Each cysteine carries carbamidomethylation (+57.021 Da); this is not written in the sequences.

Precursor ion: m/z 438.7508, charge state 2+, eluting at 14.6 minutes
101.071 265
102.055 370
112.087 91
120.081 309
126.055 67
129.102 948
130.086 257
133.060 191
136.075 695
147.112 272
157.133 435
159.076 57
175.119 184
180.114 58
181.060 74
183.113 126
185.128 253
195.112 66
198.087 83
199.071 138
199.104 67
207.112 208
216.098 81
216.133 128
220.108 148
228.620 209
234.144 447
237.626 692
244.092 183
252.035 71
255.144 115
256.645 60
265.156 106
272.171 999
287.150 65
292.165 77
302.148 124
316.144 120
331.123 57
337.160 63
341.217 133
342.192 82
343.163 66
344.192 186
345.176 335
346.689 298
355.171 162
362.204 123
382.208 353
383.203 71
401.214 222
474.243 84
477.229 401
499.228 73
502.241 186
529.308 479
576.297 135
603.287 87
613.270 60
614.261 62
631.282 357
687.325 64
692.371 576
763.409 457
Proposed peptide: IAYKEPR (confidence 99%)
Monoisotopic mass: 875.4865 Da
Mass error: +0.6 ppm
Backbone bonds with an ion: 6 of 6
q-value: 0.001
Precursor neutral mass: 875.487 Da
Residues whose order the peaks leave open: none
What each peak is: 102.055 imm(E) | 112.087 imm(R-NH3) | 136.075 imm(Y) | 157.133 a2 | 175.119 y1 | 185.128 b2 | 255.144 y2-NH3 | 256.645 y4-NH3^2+ | 265.156 y4^2+ | 272.171 y2 | 346.689 y5^2+ | 382.208 y6^2+ | 383.203 y3-H2O | 401.214 y3 | 529.308 y4 | 692.371 y5 | 763.409 y6

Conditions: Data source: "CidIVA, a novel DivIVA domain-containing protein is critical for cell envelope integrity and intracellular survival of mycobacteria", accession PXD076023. The study examines the function of DivIVA-domain proteins of Mycobacterium smegmatis, here the interaction partners of Msm5083 in lipid biogenesis. Anti-FLAG immunoprecipitates from a strain expressing 3XFLAG-tagged Msm5083 and from a control strain carrying the empty 3XFLAG vector, both grown 12 h, were compared in four biological replicates each. For digestion, trypsin was used. Instrument and fragmentation method: orbitrap, HCD.